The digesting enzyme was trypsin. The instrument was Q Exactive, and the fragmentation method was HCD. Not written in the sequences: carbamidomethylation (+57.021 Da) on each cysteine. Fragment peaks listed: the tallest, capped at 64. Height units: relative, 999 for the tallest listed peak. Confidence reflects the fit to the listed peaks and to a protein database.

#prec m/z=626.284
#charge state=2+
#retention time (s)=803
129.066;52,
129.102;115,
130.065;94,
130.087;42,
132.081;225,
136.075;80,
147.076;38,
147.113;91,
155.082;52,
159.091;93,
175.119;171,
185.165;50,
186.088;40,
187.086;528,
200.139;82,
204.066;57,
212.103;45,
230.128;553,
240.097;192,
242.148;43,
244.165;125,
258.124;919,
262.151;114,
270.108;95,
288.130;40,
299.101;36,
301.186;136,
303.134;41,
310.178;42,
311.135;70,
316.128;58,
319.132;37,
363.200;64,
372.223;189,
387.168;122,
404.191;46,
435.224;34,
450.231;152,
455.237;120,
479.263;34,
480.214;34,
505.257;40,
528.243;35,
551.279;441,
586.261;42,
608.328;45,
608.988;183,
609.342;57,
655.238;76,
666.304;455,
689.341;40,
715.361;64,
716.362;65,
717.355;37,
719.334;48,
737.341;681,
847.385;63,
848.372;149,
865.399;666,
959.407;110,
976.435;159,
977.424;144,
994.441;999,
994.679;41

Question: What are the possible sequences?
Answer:
  AWEQADTSTSR (prob. 0.99)

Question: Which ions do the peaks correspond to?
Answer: 159.091 = imm. W | 175.119 = y1 | 230.128 = a2 | 258.124 = b2 | 262.151 = y2 | 316.128 = int(WE) | 363.200 = y3 | 387.168 = b3 | 450.231 = y4 | 551.279 = y5 | 586.261 = b5 | 666.304 = y6 | 719.334 = y7-H2O | 737.341 = y7 | 847.385 = y8-H2O | 848.372 = y8-NH3 | 865.399 = y8 | 976.435 = y9-H2O | 977.424 = y9-NH3 | 994.441 = y9

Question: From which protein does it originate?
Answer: LOW protein: ammonium transporter 1-like protein (AN1_LOCUS23875, A0A654G5Q7), residues 131 to 141; number of other genes with the same peptide: 3.

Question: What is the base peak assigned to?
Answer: The signal at m/z 994.441 corresponds to y9, namely the last 9 residues (EQADTSTSR), charge 1+.